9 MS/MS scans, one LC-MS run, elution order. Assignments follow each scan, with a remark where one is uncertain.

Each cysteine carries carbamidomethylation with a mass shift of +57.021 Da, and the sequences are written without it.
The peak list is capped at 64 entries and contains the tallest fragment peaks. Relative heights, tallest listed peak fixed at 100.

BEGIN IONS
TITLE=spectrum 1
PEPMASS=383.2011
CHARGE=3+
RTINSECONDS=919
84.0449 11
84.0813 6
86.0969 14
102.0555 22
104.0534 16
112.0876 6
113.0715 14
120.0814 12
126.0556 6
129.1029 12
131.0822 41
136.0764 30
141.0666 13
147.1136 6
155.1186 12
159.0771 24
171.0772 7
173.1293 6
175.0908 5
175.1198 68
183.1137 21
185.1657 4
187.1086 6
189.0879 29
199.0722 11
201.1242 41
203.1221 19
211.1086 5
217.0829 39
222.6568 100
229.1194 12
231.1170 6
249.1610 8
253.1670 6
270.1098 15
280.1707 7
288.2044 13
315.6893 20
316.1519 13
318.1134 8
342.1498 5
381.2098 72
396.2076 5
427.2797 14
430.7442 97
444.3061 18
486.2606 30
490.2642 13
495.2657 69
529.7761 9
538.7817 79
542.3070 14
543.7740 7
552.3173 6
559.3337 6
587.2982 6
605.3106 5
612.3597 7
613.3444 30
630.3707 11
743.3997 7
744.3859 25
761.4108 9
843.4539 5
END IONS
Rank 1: ASEVMADLRR 99%
Molecular formula: C46H82N16O16S
Cleavages seen: 8 of 9
Fragment ions:
m/z 175.12: y1
m/z 444.31: y3
m/z 222.66: y3^2
m/z 559.33: y4
m/z 280.17: y4^2
m/z 630.37: y5
m/z 315.69: y5^2
m/z 761.41: y6
m/z 381.21: y6^2
m/z 430.74: y7^2
m/z 495.27: y8^2
m/z 538.78: y9^2
m/z 159.08: b2
m/z 427.28: y3-NH3
m/z 542.31: y4-NH3
m/z 612.36: y5-H2O
m/z 613.34: y5-NH3
m/z 743.40: y6-H2O
m/z 744.39: y6-NH3
m/z 843.45: y7-NH3
m/z 486.26: y8-H2O^2
m/z 529.78: y9-H2O^2
m/z 141.07: b2-H2O
m/z 270.11: b3-H2O
m/z 131.08: a2
m/z 189.09: internal SE-CO
m/z 199.07: internal SE-H2O
m/z 201.12: internal EV-CO
m/z 203.12: internal VM-CO
m/z 211.11: internal EV-H2O
m/z 217.08: internal SE
m/z 229.12: internal EV
m/z 231.12: internal VM
m/z 316.15: internal SEV
m/z 318.11: internal MAD
m/z 84.04: imm(E-H2O)
m/z 86.10: imm(L/I)
m/z 102.06: imm(E)
m/z 104.05: imm(M)
m/z 112.09: imm(R-NH3)

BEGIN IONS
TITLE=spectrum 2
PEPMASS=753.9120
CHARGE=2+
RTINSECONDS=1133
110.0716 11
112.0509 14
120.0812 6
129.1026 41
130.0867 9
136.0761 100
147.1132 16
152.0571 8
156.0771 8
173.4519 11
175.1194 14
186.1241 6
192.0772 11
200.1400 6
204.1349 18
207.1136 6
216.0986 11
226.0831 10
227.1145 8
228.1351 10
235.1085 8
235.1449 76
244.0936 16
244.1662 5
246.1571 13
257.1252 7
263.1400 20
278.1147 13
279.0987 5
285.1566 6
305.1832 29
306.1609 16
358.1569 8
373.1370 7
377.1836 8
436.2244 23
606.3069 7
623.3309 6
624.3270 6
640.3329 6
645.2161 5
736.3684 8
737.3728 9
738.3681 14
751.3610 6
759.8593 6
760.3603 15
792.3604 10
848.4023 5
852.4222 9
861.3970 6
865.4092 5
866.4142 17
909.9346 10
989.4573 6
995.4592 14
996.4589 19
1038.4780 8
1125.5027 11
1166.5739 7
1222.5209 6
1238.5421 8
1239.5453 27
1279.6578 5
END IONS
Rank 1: KVIKEEEESFLR 90%
Molecular formula: C67H111N17O22
Cleavages seen: 4 of 11
Fragment ions:
m/z 175.12: y1
m/z 1038.48: y8
m/z 1166.57: y9
m/z 1279.66: y10
m/z 640.33: y10^2
m/z 120.08: imm(F)

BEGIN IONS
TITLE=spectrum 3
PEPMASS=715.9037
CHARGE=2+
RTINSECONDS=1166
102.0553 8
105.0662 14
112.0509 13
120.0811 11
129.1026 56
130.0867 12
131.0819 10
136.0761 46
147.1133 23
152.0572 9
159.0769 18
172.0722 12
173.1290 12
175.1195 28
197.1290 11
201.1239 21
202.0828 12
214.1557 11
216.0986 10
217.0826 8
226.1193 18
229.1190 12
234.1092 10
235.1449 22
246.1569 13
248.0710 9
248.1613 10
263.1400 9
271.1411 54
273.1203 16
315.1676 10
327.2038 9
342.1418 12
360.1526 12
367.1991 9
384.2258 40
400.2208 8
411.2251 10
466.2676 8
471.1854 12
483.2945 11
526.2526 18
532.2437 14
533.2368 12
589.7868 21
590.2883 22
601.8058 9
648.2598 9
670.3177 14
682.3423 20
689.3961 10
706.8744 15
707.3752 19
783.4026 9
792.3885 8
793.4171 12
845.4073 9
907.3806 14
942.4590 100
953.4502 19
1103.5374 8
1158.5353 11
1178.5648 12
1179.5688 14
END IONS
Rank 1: KKVAEISWDQVK 60% / none of these 40%
Fragment ions:
m/z 147.11: y1
m/z 129.10: y1-H2O
m/z 130.09: y1-NH3
m/z 102.06: imm(E)

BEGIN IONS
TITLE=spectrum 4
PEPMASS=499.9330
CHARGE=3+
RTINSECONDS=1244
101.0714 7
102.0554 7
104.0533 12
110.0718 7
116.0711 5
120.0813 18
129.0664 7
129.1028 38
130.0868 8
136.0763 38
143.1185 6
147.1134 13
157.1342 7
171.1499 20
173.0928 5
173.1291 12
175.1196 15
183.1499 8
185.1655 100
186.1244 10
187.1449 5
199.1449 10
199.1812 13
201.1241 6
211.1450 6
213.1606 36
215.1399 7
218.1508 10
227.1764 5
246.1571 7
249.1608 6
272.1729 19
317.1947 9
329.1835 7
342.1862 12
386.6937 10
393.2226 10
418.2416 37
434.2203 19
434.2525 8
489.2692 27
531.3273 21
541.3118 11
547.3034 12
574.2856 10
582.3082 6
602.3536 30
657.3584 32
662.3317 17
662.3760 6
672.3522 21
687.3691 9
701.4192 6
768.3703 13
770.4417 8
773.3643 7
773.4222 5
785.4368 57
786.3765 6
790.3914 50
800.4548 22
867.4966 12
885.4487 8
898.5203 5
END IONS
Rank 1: EKEHLAQMLTAAR 95%
Molecular formula: C63H108N20O20S
Cleavages seen: 5 of 12
Fragment ions:
m/z 175.12: y1
m/z 246.16: y2
m/z 317.19: y3
m/z 418.24: y4
m/z 531.33: y5
m/z 547.30: y10-H2O^2
m/z 102.06: a1
m/z 101.07: imm(Q)
m/z 104.05: imm(M)
m/z 110.07: imm(H)
Likely interfering peptide: VILMSHLGK (2+), giving y1 147.11, b2 213.16, y5 541.31, y6 672.35, y7 785.44, y8 898.52

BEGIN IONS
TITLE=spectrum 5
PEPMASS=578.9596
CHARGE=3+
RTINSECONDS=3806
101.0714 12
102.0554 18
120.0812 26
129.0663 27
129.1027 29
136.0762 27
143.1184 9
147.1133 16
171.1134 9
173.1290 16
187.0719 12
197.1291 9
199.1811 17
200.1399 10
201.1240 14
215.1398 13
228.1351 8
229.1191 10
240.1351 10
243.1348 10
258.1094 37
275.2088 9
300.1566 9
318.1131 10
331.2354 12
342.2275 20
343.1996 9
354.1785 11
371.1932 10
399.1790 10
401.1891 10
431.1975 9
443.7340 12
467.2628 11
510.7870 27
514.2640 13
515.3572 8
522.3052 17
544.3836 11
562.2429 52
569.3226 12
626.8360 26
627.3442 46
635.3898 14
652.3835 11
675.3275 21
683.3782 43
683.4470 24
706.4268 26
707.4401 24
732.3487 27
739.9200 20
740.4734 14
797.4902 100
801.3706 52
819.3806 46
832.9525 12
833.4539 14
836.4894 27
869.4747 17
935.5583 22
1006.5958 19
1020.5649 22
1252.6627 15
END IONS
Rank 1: NDTGSPESQIALFSIR 60% / none of these 40%
Fragment ions:
m/z 522.31: y4
m/z 635.39: y5
m/z 706.43: y6
m/z 101.07: imm(Q)
m/z 102.06: imm(E)
m/z 120.08: imm(F)
Likely interfering peptide: AGEIIDMAVEYGIVKK (3+), giving b2 129.07, y1 147.11, b3 258.11, y2 275.21, b4 371.19, y5 544.38, y6 707.44, y7 836.49, y8 935.56, y9 1006.60, y11 1252.66

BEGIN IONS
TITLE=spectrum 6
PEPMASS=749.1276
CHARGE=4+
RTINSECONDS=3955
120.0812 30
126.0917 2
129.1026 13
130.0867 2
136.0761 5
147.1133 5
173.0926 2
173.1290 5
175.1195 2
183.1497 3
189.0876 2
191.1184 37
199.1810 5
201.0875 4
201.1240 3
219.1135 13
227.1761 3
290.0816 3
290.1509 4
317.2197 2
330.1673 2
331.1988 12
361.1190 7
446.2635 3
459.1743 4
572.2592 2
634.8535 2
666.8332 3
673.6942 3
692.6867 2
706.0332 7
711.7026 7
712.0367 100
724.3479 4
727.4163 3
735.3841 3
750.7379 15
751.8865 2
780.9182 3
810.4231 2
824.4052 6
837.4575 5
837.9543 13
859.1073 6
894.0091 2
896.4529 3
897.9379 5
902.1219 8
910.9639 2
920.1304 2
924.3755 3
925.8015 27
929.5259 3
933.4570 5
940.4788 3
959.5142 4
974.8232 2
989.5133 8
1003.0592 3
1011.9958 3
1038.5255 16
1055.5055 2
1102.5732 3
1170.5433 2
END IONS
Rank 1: AFAEEEIKPIAFSLDQENRFPDEAVK 99%
Molecular formula: C135H205N33O44
Cleavages seen: 14 of 25
Fragment ions:
m/z 147.11: y1
m/z 317.22: y3
m/z 446.26: y4
m/z 666.83: y11^2
m/z 724.35: y12^2
m/z 824.41: y14^2
m/z 897.94: y15^2
m/z 933.46: y16^2
m/z 1038.53: y18^2
m/z 692.69: y18^3
m/z 1102.57: y19^2
m/z 735.38: y19^3
m/z 859.11: y22^3
m/z 902.12: y23^3
m/z 925.80: y24^3
m/z 974.82: y25^3
m/z 219.11: b2
m/z 290.15: b3
m/z 129.10: y1-H2O
m/z 130.09: y1-NH3
m/z 191.12: a2
m/z 459.17: internal AEEE
m/z 120.08: imm(F)

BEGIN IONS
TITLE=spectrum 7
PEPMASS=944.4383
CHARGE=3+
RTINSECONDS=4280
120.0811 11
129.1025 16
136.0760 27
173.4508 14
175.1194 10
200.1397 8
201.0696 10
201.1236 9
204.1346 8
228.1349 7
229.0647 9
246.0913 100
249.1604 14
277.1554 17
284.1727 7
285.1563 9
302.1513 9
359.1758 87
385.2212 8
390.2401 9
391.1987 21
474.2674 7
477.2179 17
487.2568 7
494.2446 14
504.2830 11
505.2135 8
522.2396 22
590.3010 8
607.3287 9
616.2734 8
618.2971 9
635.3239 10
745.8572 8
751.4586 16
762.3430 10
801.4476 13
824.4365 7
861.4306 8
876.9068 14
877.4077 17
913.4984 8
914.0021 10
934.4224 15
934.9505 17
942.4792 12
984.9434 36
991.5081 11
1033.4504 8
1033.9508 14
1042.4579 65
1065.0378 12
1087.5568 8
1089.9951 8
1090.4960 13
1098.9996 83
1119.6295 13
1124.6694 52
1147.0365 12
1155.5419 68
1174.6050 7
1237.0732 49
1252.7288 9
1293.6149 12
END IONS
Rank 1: MNLYLLDTDFDMNSEYDRPITHK 99%
Molecular formula: C124H187N31O41S2
Cleavages seen: 12 of 22
Fragment ions:
m/z 284.17: y2
m/z 385.22: y3
m/z 751.46: y6
m/z 745.86: y12^2
m/z 876.91: y14^2
m/z 934.42: y15^2
m/z 984.94: y16^2
m/z 1042.46: y17^2
m/z 1099.00: y18^2
m/z 1155.54: y19^2
m/z 1237.07: y20^2
m/z 1293.61: y21^2
m/z 246.09: b2
m/z 359.18: b3
m/z 522.24: b4
m/z 635.32: b5
m/z 129.10: y1-H2O
m/z 1033.45: y17-H2O^2
m/z 1033.95: y17-NH3^2
m/z 1090.00: y18-H2O^2
m/z 1090.50: y18-NH3^2
m/z 1147.04: y19-NH3^2
m/z 229.06: b2-NH3
m/z 505.21: b4-NH3
m/z 618.30: b5-NH3
m/z 494.24: a4
m/z 607.33: a5
m/z 200.14: internal NL-CO
m/z 228.13: internal NL
m/z 249.16: internal LY-CO
m/z 277.16: internal LY
m/z 390.24: internal LYL
m/z 391.20: internal NLY
m/z 504.28: internal NLYL
m/z 120.08: imm(F)
m/z 136.08: imm(Y)
m/z 877.41: y14^2 M+1

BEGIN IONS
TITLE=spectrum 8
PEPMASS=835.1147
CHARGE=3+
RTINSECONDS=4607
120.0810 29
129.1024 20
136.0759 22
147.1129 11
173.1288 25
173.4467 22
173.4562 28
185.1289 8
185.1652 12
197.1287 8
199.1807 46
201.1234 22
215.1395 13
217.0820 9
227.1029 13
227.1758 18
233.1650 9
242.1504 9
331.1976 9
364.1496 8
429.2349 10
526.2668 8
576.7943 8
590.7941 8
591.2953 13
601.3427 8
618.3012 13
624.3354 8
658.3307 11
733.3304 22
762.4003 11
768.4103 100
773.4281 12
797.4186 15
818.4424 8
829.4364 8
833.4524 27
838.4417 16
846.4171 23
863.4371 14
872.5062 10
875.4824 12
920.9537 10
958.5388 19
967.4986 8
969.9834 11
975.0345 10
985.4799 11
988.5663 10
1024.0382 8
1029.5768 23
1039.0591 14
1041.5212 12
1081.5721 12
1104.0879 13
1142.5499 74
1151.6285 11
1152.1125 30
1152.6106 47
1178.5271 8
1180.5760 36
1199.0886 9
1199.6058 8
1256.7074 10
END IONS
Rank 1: LSPEEANKLIQEYLQELTEKK 90%
Molecular formula: C111H183N27O38
Cleavages seen: 7 of 20
Fragment ions:
m/z 147.11: y1
m/z 875.48: y7
m/z 988.57: y8
m/z 1151.63: y9
m/z 1039.06: y17^2
m/z 1152.11: y19^2
m/z 768.41: y19^3
m/z 797.42: y20^3
m/z 201.12: b2
m/z 129.10: y1-H2O
m/z 429.23: y7-H2O^2
m/z 173.13: a2
m/z 829.44: p-NH3^3
m/z 136.08: imm(Y)
m/z 1152.61: y19^2 M+1

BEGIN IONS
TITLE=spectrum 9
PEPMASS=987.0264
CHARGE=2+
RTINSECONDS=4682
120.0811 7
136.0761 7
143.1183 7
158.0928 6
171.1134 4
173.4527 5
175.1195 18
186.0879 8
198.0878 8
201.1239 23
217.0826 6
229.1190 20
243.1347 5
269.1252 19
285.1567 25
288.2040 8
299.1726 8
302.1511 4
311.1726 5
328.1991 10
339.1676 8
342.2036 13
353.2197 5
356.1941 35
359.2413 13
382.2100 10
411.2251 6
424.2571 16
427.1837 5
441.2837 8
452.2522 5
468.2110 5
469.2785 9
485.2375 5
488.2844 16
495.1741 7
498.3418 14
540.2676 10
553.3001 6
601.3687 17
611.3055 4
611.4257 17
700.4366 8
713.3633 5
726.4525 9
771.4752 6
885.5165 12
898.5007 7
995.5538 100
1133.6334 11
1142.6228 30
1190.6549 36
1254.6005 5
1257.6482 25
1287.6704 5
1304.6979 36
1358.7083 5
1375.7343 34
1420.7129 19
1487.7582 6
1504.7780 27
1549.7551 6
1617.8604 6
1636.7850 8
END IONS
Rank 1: GLNALEANGFTNAVIEALR 99%
Molecular formula: C86H141N25O28
Cleavages seen: 16 of 18
Fragment ions:
m/z 175.12: y1
m/z 288.20: y2
m/z 359.24: y3
m/z 488.28: y4
m/z 601.37: y5
m/z 700.44: y6
m/z 771.48: y7
m/z 885.52: y8
m/z 1133.63: y10
m/z 1190.65: y11
m/z 1304.70: y12
m/z 1375.73: y13
m/z 1504.78: y14
m/z 1617.86: y15
m/z 171.11: b2
m/z 285.16: b3
m/z 356.19: b4
m/z 469.28: b5
m/z 158.09: y1-NH3
m/z 1287.67: y12-NH3
m/z 1358.71: y13-NH3
m/z 1487.76: y14-NH3
m/z 339.17: b4-NH3
m/z 452.25: b5-NH3
m/z 143.12: a2
m/z 328.20: a4
m/z 441.28: a5
m/z 186.09: internal NA
m/z 243.13: internal LE
m/z 299.17: internal LNA
m/z 342.20: internal VIE
m/z 120.08: imm(F)

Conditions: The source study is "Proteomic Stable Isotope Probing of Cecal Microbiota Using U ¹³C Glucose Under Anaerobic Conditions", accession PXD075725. Proteomic stable isotope probing was used to identify active members of mouse cecal microbiota that assimilate carbon from glucose. Cecal microbiota were incubated anaerobically in deoxygenated M9 medium with 100% U-13C glucose, and proteins were analysed by metaproteomics to measure 13C incorporation. The sample: organism: mouse cecal microbiota; treatment: 100% U-13C glucose labelling; medium: deoxygenated M9 medium with 0.3 g/L sodium thioglycolate; setting: anaerobic incubation. Peptides were produced with trypsin as the protease. Instrument: Orbitrap Fusion Lumos; fragmentation: HCD.